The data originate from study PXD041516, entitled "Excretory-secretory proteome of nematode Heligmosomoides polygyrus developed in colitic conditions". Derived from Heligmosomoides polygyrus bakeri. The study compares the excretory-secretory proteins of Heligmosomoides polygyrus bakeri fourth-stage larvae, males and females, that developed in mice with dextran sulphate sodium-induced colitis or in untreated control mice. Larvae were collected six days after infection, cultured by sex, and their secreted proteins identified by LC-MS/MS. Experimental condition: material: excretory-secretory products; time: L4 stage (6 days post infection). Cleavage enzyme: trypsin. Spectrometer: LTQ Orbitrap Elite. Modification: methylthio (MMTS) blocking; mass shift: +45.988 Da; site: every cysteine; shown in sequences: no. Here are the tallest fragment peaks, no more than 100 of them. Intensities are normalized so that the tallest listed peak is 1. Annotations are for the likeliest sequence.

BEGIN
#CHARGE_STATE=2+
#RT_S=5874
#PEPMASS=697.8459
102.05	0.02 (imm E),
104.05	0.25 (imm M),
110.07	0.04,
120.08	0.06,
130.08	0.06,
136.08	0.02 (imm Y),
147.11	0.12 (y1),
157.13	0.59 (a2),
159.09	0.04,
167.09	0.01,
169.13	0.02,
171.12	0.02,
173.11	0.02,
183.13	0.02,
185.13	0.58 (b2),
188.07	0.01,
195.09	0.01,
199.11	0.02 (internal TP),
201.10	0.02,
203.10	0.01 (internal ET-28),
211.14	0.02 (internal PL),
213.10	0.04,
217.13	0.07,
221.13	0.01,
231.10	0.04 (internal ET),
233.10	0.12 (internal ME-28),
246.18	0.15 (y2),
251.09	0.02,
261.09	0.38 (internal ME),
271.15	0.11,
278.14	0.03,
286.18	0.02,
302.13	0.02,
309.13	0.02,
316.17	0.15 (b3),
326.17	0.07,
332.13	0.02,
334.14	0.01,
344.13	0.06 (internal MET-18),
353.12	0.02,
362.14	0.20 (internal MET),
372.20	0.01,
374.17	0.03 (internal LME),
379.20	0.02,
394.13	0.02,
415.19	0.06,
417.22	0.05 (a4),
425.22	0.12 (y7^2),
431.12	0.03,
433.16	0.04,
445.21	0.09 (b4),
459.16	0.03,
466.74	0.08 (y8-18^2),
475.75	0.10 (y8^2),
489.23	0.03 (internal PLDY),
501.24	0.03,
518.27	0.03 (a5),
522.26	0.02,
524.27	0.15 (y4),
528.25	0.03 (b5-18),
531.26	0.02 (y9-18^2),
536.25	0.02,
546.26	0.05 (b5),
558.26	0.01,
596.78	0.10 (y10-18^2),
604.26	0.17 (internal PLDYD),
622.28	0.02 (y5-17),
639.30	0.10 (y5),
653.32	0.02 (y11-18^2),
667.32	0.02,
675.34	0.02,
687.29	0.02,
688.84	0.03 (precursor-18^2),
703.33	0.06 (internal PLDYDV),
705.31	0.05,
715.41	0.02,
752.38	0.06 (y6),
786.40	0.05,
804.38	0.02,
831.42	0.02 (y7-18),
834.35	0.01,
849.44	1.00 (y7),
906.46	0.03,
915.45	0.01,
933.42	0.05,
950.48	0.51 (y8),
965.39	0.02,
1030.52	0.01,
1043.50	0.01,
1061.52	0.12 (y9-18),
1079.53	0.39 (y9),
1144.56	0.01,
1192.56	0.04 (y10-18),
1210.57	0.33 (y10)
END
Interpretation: ALMETPLDYDVK [99%]
Monoisotopic mass: 1393.6799 Da; Mass error: -1.9 ppm; Matched intensity: 82%